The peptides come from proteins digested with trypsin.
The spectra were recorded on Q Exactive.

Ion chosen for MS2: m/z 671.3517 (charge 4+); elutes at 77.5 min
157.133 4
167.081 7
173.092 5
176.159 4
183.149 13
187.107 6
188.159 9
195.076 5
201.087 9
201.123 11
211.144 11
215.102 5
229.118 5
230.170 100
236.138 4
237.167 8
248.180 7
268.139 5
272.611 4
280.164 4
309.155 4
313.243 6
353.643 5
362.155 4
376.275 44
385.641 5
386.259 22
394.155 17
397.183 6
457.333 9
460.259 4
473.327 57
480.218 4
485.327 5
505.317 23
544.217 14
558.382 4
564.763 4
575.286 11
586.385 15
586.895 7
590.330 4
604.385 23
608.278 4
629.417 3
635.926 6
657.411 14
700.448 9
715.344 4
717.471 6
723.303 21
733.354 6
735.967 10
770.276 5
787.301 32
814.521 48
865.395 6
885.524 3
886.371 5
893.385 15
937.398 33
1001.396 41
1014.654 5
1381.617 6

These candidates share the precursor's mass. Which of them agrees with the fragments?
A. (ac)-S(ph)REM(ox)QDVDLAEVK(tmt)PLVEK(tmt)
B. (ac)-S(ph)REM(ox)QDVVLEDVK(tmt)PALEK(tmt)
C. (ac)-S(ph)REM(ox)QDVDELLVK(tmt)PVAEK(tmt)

A. Matched b and y ions: 8 for A, 2 for B and 2 for C.

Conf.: almost certain, 99%
Assignments: y1 (376.275), y2 (505.317), y3 (604.385), y4 (717.471), y5 (814.521), y7^2 (635.926), y8^2 (700.448), y9^2 (735.967), b2-H3PO4 (268.139), b3-H3PO4 (397.183), b4-H3PO4 (544.217), b4-H3PO4^2 (272.611), b6-H3PO4 (787.301), b6-H3PO4^2 (394.155), b7-H3PO4 (886.371), b8-H3PO4 (1001.396), int(AEVK(tmt)) (657.411), intact tag (230.170)